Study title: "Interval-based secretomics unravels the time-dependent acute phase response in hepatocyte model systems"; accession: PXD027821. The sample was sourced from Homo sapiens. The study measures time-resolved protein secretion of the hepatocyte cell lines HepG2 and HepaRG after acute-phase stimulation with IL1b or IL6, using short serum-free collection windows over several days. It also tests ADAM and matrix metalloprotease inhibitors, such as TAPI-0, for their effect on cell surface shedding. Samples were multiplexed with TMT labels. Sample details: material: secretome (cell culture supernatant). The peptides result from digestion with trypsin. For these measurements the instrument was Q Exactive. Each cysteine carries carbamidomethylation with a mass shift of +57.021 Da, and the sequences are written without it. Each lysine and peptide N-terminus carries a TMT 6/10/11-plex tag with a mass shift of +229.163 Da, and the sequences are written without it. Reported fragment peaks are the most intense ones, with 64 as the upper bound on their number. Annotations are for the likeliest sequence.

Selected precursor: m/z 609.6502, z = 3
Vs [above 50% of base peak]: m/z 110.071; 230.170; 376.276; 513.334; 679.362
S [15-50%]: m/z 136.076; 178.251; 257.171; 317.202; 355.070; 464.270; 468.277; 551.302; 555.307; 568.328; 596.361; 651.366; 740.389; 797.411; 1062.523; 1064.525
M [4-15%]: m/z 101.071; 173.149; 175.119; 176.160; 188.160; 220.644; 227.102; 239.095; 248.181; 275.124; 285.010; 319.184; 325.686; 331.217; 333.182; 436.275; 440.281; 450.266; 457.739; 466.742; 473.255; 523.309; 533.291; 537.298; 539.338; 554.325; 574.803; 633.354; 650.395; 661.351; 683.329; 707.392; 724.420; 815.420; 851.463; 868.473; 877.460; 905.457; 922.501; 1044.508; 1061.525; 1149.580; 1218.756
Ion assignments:
  376.276 y1 +K
  513.334 y2 +H
  257.171 y2^2+
  650.395 y3 +H
  851.463 y6 +GGS
  922.501 y7 +A
  574.803 y9^2+ +PE
  317.202 b1 +S
  464.270 b2 +F
  551.302 b3 +S
  679.362 b4 +Q
  905.457 b6 +PE
  533.291 b3-H2O
  661.351 b4-H2O
  436.275 a2
  523.309 a3
  651.366 a4
  877.460 a6
  101.071 imm(Q)
  110.071 imm(H)
  230.170 cleaved tag
Candidate: SFSQPEAGGSHHK
Conf.: 0.90
Mods: only the fixed ones
Calculated mass: 1825.9477 Da
Precursor mass error: -10.3 ppm
Observed mass: 1825.929 Da